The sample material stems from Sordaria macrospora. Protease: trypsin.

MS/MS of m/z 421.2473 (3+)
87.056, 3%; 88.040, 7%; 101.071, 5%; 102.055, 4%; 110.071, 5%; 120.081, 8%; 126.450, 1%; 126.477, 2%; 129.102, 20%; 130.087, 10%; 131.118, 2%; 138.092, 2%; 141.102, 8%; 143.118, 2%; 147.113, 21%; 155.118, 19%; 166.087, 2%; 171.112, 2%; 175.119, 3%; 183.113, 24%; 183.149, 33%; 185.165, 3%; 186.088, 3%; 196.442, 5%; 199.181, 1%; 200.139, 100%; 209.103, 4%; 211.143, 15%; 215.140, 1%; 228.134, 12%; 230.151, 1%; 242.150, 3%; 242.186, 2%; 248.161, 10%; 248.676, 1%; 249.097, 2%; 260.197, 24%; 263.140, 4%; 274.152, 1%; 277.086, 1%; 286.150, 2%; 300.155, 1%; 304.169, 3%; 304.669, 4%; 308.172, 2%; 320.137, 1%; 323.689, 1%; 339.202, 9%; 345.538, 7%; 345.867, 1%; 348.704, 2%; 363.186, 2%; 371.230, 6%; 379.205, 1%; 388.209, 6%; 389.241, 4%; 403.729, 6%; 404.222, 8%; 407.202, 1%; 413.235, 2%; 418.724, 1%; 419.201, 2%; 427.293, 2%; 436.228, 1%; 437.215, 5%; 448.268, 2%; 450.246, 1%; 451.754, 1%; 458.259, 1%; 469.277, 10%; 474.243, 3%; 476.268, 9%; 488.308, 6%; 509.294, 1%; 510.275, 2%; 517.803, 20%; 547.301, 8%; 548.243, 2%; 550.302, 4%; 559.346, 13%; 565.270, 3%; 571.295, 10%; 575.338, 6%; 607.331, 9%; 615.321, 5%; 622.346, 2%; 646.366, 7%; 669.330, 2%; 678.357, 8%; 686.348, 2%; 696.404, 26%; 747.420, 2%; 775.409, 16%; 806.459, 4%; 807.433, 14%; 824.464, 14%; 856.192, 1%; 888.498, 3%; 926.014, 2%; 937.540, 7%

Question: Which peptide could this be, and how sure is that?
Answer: NLPLQHAVELK
Estimated probability: 0.99

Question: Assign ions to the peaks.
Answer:
200.139,a2
183.149,int LP-CO
696.404,y6
260.197,y2
147.113,y1
129.102,y1-H2O
517.803,y9 2+
211.143,int LP
824.464,y7
807.433,y7-NH3
559.346,y5
228.134,b2
469.277,y8 2+
130.087,y1-NH3
339.202,int PLQ
547.301,int PLQHA
404.222,y7-NH3 2+
646.366,int PLQHAV
937.540,y8
345.538,y9 3+
403.729,y7-H2O 2+
371.230,y3-H2O
488.308,y4
110.071,imm(H)
437.215,int HAVE
101.071,imm(Q)
102.055,imm(E)
806.459,y7-H2O
389.241,y3
209.103,int HA
87.056,a1
242.150,int LQ
308.172,int HAV
143.118,int AV-CO
171.112,int AV
242.186,y2-H2O
348.704,y6 2+
436.228,int QHAV
300.155,int AVE
450.246,int LQHA
379.205,b7-NH3 2+
509.294,y9-NH3 2+